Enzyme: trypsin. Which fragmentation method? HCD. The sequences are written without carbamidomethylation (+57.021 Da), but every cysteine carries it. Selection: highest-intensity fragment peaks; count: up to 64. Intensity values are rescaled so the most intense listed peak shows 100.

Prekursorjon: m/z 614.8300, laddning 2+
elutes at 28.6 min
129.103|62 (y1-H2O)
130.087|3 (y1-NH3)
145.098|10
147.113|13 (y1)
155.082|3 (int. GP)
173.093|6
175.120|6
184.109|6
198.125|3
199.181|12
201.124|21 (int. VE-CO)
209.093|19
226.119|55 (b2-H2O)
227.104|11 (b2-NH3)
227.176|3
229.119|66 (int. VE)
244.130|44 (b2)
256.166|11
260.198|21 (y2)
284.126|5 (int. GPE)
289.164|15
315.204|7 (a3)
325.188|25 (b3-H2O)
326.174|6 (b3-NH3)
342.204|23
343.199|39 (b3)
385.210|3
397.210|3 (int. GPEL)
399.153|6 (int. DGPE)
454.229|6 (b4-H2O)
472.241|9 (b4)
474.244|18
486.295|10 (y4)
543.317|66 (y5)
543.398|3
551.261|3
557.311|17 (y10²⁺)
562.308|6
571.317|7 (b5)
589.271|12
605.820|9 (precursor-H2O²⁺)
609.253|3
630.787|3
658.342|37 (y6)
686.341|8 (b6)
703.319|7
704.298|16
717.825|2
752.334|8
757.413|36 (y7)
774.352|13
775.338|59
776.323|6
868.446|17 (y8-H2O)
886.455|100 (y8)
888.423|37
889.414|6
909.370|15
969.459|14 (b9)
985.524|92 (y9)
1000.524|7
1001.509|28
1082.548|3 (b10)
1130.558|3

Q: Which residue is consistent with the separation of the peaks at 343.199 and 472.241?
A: The gap is 129.042, which matches glutamate (E), residue mass 129.043.

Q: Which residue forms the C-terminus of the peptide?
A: Residue: lysine (K).

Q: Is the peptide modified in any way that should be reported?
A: Yes, this peptide has deamidation on N1.

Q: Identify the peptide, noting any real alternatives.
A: N[Deamidated]KVEVDGPELK, 0.99

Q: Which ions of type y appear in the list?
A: y1, y2, y4, y5, y6, y7, y8, y9 and y10.